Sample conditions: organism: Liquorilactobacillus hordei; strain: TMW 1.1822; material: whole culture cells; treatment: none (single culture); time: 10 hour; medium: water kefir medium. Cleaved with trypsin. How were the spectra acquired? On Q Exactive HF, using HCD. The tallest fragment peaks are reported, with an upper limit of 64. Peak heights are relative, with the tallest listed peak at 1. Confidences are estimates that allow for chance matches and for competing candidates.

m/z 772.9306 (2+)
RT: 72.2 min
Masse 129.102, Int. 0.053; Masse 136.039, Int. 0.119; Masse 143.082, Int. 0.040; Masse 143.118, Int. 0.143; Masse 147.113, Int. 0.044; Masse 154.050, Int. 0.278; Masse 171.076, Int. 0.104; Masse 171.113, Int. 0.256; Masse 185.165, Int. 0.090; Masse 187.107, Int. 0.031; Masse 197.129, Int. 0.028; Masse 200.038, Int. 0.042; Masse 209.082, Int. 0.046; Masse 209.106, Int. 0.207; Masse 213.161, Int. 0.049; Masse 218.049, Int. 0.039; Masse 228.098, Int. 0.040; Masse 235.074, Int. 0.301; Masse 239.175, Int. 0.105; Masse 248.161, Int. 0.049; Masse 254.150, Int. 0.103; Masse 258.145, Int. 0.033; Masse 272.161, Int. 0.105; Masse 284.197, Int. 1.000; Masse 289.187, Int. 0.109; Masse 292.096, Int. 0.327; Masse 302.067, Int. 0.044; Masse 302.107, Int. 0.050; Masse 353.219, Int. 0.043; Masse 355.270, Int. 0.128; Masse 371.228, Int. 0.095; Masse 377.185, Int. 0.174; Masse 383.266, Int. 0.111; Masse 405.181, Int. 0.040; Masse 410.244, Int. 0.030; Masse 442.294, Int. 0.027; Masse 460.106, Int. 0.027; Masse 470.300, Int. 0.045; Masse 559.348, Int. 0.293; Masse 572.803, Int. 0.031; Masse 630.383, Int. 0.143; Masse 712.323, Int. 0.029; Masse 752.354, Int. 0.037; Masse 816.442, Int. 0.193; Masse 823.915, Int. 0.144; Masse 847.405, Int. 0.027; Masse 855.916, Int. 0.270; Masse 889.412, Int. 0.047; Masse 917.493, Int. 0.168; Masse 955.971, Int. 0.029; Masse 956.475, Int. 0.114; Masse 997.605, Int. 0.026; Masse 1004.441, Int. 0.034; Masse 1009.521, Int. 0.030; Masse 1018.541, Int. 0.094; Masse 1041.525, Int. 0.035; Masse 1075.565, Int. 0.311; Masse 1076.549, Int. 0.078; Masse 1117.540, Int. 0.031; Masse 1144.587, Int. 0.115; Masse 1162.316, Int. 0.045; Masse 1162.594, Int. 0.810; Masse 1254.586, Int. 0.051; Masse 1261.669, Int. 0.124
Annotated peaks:
| m/z | ion |
|---|---|
| 129.10 | y1-H2O |
| 143.12 | a2 |
| 147.11 | y1 |
| 171.11 | b2 |
| 185.17 | internal-LV-CO |
| 187.11 | internal-VS |
| 213.16 | internal-LV |
| 248.16 | y2 |
| 284.20 | b3 |
| 355.27 | a4 |
| 383.27 | b4 |
| 470.30 | b5 |
| 559.35 | y5 |
| 572.80 | y12-H2O(2+) |
| 630.38 | y6 |
| 816.44 | y8 |
| 917.49 | y9 |
| 1018.54 | y10 |
| 1075.57 | y11 |
| 1144.59 | y12-H2O |
| 1162.59 | y12 |
| 1261.67 | y13 |
Possible peptides:
1. GLLVSGTTGEAPTLTK | secure, 99%
Molecular formula: C67H117N17O24
Error: +0.6 ppm
Share of listed intensity explained: 54%
Bonds covered: 11 of 15
Protein's organism: Liquorilactobacillus hordei
Neutral mass: 1543.847 Da
Residues whose order the peaks leave open: G1-L2, G9-E10, P12-L14
Another precursor seems to contribute: SM[+15.9949]GITVPVIM[+15.9949]HLDHGNYEAAK, 3+, precursor 772.38. Ions: b2 235.07, y3 289.19, b3 292.10, b4 405.18, y7 752.35, y8 889.41, y9 1004.44, y11 1254.59